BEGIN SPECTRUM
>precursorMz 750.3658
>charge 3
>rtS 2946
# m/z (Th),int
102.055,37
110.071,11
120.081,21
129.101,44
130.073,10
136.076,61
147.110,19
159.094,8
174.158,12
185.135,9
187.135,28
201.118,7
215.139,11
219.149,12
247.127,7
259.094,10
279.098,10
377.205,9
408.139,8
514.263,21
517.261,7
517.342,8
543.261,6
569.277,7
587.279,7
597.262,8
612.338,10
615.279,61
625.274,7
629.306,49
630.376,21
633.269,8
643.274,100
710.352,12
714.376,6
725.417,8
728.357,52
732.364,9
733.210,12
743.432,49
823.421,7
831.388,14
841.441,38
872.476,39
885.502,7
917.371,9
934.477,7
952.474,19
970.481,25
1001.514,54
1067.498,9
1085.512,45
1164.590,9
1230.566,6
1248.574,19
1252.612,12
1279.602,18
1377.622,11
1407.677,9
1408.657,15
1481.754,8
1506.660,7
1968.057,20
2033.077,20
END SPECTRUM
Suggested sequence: KGTETLIEEYDELVDHTEK
Probability correct: 99%
PTMs: none
Formula: C97H153N23O38
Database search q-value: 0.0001
Measured neutral mass: 2248.076 Da
Interpreted peaks: 102.055 Imm-E | 110.071 Imm-H | 129.101 y1-18 | 136.076 Imm-Y | 215.139 int(TL) | 259.094 int(EE) | 279.098 int(YD) | 377.205 y3 | 408.139 int(EYD) | 514.263 y4 | 517.261 b5 | 543.261 y9^2 | 612.338 b6-18 | 710.352 y6-18 | 725.417 b7-18 | 728.357 y6 | 743.432 b7 | 823.421 y7-18 | 841.441 y7 | 872.476 b8 | 952.474 y8-18 | 970.481 y8 | 1001.514 b9 | 1067.498 y9-18 | 1085.512 y9 | 1164.590 b10 | 1230.566 y10-18 | 1248.574 y10 | 1279.602 b11 | 1377.622 y11 | 1408.657 b12 | 1506.660 y12

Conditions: Digestion: trypsin.